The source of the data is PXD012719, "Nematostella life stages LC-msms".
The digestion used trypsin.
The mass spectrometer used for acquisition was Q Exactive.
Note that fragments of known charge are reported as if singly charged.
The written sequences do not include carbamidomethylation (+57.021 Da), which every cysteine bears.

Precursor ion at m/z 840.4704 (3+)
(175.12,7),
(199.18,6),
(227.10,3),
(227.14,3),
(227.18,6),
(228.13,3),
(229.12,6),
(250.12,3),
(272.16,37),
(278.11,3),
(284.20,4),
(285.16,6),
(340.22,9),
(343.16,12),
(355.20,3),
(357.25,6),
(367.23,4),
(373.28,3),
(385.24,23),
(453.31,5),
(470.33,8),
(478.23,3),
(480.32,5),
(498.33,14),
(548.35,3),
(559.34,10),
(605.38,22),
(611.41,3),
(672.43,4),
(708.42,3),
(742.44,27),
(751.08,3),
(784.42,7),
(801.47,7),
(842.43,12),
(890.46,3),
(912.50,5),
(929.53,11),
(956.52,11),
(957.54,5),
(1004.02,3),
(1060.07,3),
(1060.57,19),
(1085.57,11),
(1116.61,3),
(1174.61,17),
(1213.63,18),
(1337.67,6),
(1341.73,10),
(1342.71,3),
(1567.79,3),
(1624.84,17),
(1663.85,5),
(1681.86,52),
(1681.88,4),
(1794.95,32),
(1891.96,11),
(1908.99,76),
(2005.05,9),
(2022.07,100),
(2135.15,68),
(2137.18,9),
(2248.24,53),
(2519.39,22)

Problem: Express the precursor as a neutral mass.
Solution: 2518.389 Da, the result of (m/z minus 1.00728) times 3.

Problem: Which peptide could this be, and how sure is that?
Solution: TGILLLNLGGPEKQEDVHGFLLR
Confidence in the match: secure, 99%

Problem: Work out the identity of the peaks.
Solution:
y1 175.12
y4 548.35
y5 605.38
y6 742.44
y9 1085.57
y10 1213.63
y11 1341.73
y13^2 784.42
y14 1624.84
y15 1681.86
y16 1794.95
y17 1908.99
y18 2022.07
y19 2135.15
y20 2248.24
b3 272.16
b4 385.24
b5 498.33
b6 611.41
b20^2 1060.07
b21^2 1116.61
y15-H2O 1663.85
y17-NH3 1891.96
y18-NH3 2005.05
b4-H2O 367.23
b5-H2O 480.32
a4 357.25
a5 470.33
precursor 2519.39
internal-IL-CO 199.18
internal-PE 227.10
internal-IL 227.18
internal-LN 228.13
internal-GIL 284.20
internal-NLG 285.16
internal-PEK 355.20

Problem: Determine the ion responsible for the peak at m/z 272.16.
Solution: mz=272.16; ion=b3; description=the first 3 residues (TGI), charge 1+